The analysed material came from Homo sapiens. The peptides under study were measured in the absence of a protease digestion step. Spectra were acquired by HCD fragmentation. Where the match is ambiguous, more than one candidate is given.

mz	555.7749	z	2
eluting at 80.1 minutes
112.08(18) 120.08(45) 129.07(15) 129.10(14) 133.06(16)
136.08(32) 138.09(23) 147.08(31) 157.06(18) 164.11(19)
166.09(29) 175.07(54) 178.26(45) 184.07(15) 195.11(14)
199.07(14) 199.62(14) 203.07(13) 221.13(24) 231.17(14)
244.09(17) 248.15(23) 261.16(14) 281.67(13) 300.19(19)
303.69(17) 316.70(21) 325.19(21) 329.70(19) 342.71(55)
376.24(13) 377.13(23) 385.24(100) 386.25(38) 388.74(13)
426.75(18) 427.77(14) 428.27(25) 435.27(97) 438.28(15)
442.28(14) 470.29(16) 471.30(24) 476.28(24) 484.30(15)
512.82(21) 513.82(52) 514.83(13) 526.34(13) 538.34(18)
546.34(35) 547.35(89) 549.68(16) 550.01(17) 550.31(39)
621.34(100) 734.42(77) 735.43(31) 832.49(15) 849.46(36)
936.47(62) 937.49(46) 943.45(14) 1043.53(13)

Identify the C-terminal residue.
F, phenylalanine.

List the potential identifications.
1) SSSDLADLRF (near certain, 99%)

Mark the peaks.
[(120.08, "imm F"), (147.08, "a2"), (157.06, "b2-18"), (166.09, "y1"), (175.07, "b2"), (244.09, "b3-18"), (377.13, "b4"), (435.27, "y3"), (550.31, "y4"), (621.34, "y5"), (734.42, "y6"), (849.46, "y7"), (936.47, "y8")]

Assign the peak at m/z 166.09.
m/z 166.09: y1, the last residue (F), charge 1+.

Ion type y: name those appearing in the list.
y1, y3, y4, y5, y6, y7 and y8.

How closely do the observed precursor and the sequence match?
With a calculated m/z of 555.7749, the error comes to 0.0 ppm.